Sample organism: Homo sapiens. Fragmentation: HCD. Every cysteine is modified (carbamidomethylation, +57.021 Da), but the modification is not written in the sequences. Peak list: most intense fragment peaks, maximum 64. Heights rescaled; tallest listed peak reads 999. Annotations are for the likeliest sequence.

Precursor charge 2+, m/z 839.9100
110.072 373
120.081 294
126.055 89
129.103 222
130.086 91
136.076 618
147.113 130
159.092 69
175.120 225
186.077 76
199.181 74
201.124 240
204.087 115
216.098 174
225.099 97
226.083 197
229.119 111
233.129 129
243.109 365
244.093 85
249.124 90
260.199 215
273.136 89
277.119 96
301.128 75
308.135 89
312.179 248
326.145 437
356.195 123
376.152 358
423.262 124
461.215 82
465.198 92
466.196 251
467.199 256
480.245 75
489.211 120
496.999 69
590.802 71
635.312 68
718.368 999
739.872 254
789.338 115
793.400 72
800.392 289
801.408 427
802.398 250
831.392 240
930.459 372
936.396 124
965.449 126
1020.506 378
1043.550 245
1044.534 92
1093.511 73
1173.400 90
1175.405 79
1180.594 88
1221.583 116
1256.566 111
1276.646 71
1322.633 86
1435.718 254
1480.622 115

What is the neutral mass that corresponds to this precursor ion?
(m/z − 1.00728) × 2 = 1677.805 Da.

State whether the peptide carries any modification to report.
No modifications to list.

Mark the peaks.
147.113 y1 +K
260.199 y2 +L
423.262 y3 +Y
801.408 y7
930.459 y8 +E
1043.550 y9 +L
1180.594 y10 +H
590.802 y10²⁺
1435.718 y13 +PAS
718.368 y13²⁺
244.093 b2 +NE
965.449 b9
1093.511 b11 +AG
1256.566 b12 +Y
129.103 y1-H2O
130.086 y1-NH3
226.083 b2-H2O
216.098 a2
831.392 precursor-NH3²⁺
225.099 internal SH
110.072 imm. H
136.076 imm. Y

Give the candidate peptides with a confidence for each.
#1 NEPASHLESAGYYLK 0.99

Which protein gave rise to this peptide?
Beta-glucuronidase (GUSB, P08236), residues 450 to 464.

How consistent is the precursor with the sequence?
We calculate m/z 839.9072, so the error is +3.3 ppm.

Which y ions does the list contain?
y1, y2, y3, y7, y8, y9, y10 and y13.